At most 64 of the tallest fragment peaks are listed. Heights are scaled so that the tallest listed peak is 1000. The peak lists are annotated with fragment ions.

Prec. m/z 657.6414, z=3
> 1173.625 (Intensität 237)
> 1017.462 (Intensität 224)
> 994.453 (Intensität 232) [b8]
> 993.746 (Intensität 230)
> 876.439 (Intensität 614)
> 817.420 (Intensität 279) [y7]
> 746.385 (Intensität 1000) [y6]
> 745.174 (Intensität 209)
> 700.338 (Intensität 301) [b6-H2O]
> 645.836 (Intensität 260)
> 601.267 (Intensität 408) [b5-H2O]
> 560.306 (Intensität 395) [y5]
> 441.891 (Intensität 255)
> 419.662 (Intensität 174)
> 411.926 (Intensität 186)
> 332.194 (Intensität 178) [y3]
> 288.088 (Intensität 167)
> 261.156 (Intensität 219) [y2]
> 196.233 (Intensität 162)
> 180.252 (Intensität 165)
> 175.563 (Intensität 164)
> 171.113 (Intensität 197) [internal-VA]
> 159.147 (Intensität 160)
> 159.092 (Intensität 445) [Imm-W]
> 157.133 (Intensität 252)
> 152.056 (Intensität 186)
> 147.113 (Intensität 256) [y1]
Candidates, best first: {"EEGRFVFEC[Carbamidomethyl]AWEVANK": "90%"}
Mods: carbamidomethylation on C9
Formula: C88H127N23O27S
Monoisotopic mass: 1969.8992 Da
Error: +1.6 ppm
Explained intensity: 52%
Bonds covered: 7 of 15
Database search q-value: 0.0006
Organism: Caenorhabditis elegans

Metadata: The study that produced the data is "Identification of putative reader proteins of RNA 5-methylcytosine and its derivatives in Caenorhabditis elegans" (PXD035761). Species sampled: Caenorhabditis elegans. Conditions of this sample: material: whole worm lysate, RNA bait pulldown; time: gravid adult; medium: NGM plates with E. coli HB101. Cleaved with trypsin. Recorded on Q Exactive. Note that fragments of known charge are reported as if singly charged.